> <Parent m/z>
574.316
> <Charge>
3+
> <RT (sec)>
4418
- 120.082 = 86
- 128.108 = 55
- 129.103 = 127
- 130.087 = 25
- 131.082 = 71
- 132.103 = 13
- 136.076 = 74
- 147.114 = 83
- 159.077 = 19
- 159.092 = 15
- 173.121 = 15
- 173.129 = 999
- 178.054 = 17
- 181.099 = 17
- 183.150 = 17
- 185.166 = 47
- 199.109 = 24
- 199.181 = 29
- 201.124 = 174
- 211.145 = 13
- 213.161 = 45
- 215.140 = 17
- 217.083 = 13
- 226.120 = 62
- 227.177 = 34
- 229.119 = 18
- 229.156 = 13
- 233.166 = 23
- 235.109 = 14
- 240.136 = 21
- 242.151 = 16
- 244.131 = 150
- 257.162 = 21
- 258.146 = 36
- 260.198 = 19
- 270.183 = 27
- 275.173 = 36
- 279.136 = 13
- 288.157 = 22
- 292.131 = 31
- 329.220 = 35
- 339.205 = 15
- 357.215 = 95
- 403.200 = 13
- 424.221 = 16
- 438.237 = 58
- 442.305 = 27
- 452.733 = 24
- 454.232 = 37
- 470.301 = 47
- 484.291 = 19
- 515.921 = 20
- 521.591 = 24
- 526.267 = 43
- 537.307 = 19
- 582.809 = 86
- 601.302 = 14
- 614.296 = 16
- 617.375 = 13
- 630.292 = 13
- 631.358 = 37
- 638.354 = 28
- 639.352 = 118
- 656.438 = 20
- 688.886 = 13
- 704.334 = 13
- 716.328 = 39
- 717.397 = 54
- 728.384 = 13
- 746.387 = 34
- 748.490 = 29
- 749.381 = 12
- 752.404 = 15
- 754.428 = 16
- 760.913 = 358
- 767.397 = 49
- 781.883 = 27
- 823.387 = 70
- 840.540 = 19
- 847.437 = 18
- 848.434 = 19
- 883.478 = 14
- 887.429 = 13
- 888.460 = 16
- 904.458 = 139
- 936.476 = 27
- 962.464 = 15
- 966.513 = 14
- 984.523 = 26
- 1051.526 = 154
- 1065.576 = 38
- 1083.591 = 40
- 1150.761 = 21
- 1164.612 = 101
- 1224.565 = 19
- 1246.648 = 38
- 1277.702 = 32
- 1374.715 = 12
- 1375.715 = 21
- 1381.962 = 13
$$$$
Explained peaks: immonium F (120.082) | y1-H2O (129.103) | y1-NH3 (130.087) | immonium Y (136.076) | y1 (147.114) | a2 (173.129) | internal VI-CO (185.166) | internal IL-CO (199.181) | b2 (201.124) | internal VI (213.161) | internal SGV-H2O (226.120) | internal IL (227.177) | internal SGV (244.131) | y2-H2O (257.162) | y2-NH3 (258.146) | internal GVI (270.183) | y2 (275.173) | b3 (288.157) | internal YQ (292.131) | internal ISGV (357.215) | y3 (438.237) | y7^2 (452.733) | y8^2 (526.267) | y4 (537.307) | y9^2 (582.809) | y5 (638.354) | y10^2 (639.352) | y11^2 (688.886) | y12^2 (717.397) | y6-H2O (749.381) | y13-NH3^2 (752.404) | y13^2 (760.913) | y6 (767.397) | y7-NH3 (887.429) | y7 (904.458) | y8 (1051.526) | b10-H2O (1065.576) | b10 (1083.591) | y9 (1164.612) | y10 (1277.702)
Potential peptides:
#1 SISGVILFHETVYQK, very strong, 99%
PTMs: none
Monoisotopic mass: 1719.9196 Da
Share of listed intensity explained: 73%
Bonds covered: 13 of 14
Precursor neutral mass: 1719.926 Da
Stretches of unproven order: S1-I2

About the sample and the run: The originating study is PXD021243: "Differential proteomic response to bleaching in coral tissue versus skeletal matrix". Sample conditions: organism: Montipora capitata; material: skeletal matrix; treatment: non-bleached. Peptides were produced with trypsin as the protease. The instrument was Q Exactive, and the fragmentation method was HCD.